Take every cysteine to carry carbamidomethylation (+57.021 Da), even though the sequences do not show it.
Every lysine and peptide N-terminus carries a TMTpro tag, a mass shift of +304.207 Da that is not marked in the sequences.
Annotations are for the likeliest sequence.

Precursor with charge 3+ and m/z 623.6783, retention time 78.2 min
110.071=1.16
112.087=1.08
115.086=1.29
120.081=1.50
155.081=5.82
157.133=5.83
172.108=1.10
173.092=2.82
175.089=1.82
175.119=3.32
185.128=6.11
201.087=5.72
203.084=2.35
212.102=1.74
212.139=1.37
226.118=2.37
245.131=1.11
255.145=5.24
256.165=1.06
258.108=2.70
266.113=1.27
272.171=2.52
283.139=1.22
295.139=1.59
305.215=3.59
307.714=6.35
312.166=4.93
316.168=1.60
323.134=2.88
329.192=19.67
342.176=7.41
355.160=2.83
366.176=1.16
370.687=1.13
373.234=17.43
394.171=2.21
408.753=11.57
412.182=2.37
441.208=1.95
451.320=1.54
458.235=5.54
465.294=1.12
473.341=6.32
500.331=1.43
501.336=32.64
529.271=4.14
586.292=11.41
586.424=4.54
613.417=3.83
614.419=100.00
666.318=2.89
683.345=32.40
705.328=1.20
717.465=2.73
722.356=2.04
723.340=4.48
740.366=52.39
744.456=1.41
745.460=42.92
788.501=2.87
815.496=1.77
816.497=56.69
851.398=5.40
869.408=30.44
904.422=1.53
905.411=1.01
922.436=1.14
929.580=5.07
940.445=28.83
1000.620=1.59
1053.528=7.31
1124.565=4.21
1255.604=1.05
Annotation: 175.119 [y1 +R], 272.171 [y2 +P], 329.192 [y3 +G], 458.235 [y4 +E], 529.271 [y5 +A], 586.292 [y6 +G], 683.345 [y7 +P], 342.176 [y7++], 740.366 [y8 +G], 370.687 [y8++], 869.408 [y9 +E], 940.445 [y10 +A], 1053.528 [y11 +L], 1124.565 [y12 +A], 1255.604 [y13 +M], 501.336 [b2 +PV], 614.419 [b3 +L], 745.460 [b4 +M], 816.497 [b5 +A], 929.580 [b6 +L], 1000.620 [b7 +A], 255.145 [y2-NH3], 312.166 [y3-NH3], 441.208 [y4-NH3], 666.318 [y7-NH3], 722.356 [y8-H2O], 723.340 [y8-NH3], 851.398 [y9-H2O], 922.436 [y10-H2O], 473.341 [a2], 586.424 [a3], 717.465 [a4], 788.501 [a5], 155.081 [internal GP], 157.133 [internal AL-CO], 173.092 [internal AE-CO], 175.089 [internal MA-CO], 185.128 [internal AL], 201.087 [internal AE], 203.084 [internal MA], 212.102 [internal GPG], 226.118 [internal PGA], 245.131 [internal LM], 256.165 [internal ALA], 258.108 [internal AEG], 283.139 [internal GPGA], 316.168 [internal LMA], 355.160 [internal AEGP], 412.182 [internal PGAEG], 112.087 [imm. R-NH3], 305.215 [tag ion]
Peptide call: PVLMALAEGPGAEGPR
Confidence: 99%
Mods: only the fixed ones; Elemental formula: C76[13C]7H138N20[15N]2O24S; Matched intensity: 89%; Bonds covered: 14 of 15; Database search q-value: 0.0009; Source protein: Transcription intermediary factor 1-beta (TRIM28, Q13263); Protein's organism: Homo sapiens; Observed mass: 1868.013 Da

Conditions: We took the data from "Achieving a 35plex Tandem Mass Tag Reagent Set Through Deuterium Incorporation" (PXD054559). The sample was sourced from Homo sapiens. Sample conditions: material: cells. Protease used: trypsin. Fragment ions were generated by HCD.